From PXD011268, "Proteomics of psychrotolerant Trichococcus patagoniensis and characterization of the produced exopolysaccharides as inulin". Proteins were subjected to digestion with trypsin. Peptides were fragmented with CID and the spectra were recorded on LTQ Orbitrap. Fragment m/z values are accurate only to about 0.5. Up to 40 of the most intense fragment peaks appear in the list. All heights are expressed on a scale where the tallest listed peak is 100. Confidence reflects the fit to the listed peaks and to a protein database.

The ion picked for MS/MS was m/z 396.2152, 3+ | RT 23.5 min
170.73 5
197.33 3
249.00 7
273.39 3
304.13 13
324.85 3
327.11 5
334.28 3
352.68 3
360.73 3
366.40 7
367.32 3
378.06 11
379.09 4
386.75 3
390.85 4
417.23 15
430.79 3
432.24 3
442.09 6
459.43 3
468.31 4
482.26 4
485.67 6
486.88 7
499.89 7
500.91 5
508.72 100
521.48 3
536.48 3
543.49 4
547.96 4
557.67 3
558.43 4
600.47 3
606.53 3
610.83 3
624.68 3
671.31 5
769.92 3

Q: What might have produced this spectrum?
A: AVTHFDVIER, secure

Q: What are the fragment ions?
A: y2 at 304.13 | y3 at 417.23 | y8 2+ at 508.72 | y9 2+ at 558.43 | b6 at 671.31